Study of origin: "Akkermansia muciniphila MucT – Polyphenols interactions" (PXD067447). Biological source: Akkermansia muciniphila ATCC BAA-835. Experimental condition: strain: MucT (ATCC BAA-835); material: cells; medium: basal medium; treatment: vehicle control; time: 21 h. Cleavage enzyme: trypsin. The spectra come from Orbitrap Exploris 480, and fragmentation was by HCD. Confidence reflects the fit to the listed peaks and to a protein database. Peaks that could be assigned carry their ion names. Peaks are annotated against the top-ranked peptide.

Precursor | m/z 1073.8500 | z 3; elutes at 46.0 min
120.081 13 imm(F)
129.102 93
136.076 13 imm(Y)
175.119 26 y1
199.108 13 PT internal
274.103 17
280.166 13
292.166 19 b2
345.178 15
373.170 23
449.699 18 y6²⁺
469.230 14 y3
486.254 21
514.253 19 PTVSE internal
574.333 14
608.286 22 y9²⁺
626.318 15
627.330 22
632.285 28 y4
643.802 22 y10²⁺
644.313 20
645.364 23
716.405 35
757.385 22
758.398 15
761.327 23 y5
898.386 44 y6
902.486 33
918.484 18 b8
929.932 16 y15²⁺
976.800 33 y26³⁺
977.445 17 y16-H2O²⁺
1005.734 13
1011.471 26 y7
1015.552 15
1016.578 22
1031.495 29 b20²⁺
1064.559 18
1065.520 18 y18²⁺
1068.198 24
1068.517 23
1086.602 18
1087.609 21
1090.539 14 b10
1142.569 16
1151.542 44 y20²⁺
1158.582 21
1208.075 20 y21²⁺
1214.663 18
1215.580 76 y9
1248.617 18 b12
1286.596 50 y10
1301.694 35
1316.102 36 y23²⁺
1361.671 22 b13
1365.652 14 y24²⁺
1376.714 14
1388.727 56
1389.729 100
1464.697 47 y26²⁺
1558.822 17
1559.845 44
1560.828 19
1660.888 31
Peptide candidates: {"KYPTVSEIGDSAITEDNLAGFLHEYMYR": "near certain"}
Modified residues: none; Chemical formula: C144H215N35O47S; Matched intensity: 46%; From protein: Uncharacterized protein (Amuc_2112, B2UPP3); Location: 427-454; Residues whose order the peaks leave open: K1-Y2, P3-T4, S6-E7, G9-D10, S11-A12, T14-L18, M26-Y27
Apparently also in the isolation window: TDGVLTGISSGAALWAATQVAR, charge 2, m/z 1073.07; its peaks: b3 274.103, b4 373.170, b5 486.254, y5 574.333, y6 645.364, y7 716.405, y8 902.486, y10 1086.602, y12 1214.663, y13 1301.694, y14 1388.727